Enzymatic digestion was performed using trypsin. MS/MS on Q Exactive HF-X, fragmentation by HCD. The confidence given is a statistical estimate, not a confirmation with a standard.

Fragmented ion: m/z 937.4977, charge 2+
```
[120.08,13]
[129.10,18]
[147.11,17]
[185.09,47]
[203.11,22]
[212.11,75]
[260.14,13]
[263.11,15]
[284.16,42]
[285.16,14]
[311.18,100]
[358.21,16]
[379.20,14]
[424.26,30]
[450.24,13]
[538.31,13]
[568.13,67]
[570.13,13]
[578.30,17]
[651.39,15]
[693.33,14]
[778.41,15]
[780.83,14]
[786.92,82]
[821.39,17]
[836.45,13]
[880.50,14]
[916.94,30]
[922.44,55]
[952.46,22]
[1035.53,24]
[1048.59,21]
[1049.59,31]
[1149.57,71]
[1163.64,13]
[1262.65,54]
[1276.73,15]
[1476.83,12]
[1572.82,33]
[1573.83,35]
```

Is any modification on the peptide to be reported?
None.

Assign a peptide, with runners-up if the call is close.
TTVPNVINLTQDQATMK (high)

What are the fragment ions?
129.10 is y(1)-H2O; 147.11 is y(1); 185.09 is b(2)-H2O; 203.11 is b(2); 212.11 is int(PN); 284.16 is b(3)-H2O; 311.18 is int(VPN); 379.20 is y(3); 424.26 is int(PNVI); 450.24 is y(4); 538.31 is int(PNVIN); 578.30 is y(5); 651.39 is int(PNVINL); 693.33 is y(6); 778.41 is y(14)-NH3^2; 786.92 is y(14)^2; 821.39 is y(7); 836.45 is y(15)^2; 922.44 is y(8); 1035.53 is y(9); 1149.57 is y(10); 1262.65 is y(11); 1572.82 is y(14); 1573.83 is y(14) iso1

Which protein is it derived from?
non-specific serine/threonine protein kinase (pknB, A0AB35FYN4, Leuconostoc gelidum), residues 393 to 409 (other genes whose proteins hold it: 2).

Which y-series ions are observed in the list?
y1, y3, y4, y5, y6, y7, y8, y9, y10, y11, y14 and y15.

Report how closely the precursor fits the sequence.
Theoretical m/z = 937.4880, thus error = +10.3 ppm.